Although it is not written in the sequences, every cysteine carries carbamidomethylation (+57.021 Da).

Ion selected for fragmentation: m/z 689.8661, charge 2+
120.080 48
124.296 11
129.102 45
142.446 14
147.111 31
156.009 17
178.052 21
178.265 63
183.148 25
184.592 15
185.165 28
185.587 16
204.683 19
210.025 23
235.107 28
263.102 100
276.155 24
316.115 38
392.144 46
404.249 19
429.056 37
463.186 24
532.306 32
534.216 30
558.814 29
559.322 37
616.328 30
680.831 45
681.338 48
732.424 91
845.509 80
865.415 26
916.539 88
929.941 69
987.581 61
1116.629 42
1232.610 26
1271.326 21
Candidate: FDEAALSIQKEK
Match confidence: 99%
Modifications: none; Precursor mass error: +2.6 ppm; Intensity explained: 63%; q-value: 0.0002; Protein match: Gamma-soluble NSF attachment protein (Napg, Q9CWZ7); Protein positions: 170-181; Measured neutral mass: 1377.718 Da; Stretches of unproven order: S7-I8
Fragment matches:
263.10	b2
732.42	y6
916.54	y8
845.51	y7
987.58	y9
120.08	imm(F)
392.14	b3
129.10	y1-H2O
1116.63	y10
316.12	DEA internal
532.31	y4
147.11	y1
534.22	b5
616.33	y11++
558.81	y10++
235.11	a2
1232.61	b11
463.19	b4
276.16	y2
404.25	y3

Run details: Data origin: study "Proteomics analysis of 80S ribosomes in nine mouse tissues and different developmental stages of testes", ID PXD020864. Sample: Mus musculus. Recorded for this sample: material: brain; time: adult; extract: 80S ribosome (monosome) proteins. Protease: trypsin. Fragmentation was carried out by HCD, with Orbitrap Fusion Lumos as the instrument.